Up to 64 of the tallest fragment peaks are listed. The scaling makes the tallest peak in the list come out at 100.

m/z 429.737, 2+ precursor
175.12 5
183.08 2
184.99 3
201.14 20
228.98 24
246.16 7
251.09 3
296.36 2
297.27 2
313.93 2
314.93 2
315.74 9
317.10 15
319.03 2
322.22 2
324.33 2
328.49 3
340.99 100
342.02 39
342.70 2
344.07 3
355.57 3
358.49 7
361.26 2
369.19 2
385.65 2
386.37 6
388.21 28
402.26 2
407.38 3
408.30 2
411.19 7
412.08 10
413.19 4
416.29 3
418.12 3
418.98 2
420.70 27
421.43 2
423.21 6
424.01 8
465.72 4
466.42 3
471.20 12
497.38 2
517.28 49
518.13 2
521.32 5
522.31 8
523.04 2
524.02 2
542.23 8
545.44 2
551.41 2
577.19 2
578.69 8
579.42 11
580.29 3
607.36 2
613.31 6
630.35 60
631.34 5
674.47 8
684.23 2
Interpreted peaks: {"630.35": "y6", "517.28": "y5", "388.21": "y4", "420.70": "precursor-H2O^2", "228.98": "b2", "201.14": "a2", "317.10": "y3", "471.20": "b4", "315.74": "y6^2", "542.23": "b5", "246.16": "y2", "631.34": "y6 M+1", "175.12": "y1", "518.13": "y5 M+1"}
Candidates, best first:
- DLLEAAAR (very high, 99%)
Molecular formula: C36H63N11O13
Calculated mass: 857.4607 Da
Matched intensity: 46%
Cleavages seen: 6 of 7
Source protein: Phosphomannomutase (SAMN02745229_02790, A0A1M5ZWF3)
Location: 66-73
Organism: Butyrivibrio fibrisolvens

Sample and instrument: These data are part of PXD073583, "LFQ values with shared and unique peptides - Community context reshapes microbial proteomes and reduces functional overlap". Recorded for this sample: medium: YCFA medium. Digestion protease: trypsin. Fragmentation was carried out by CID. The fragment scans are low resolution (about ±0.5 m/z).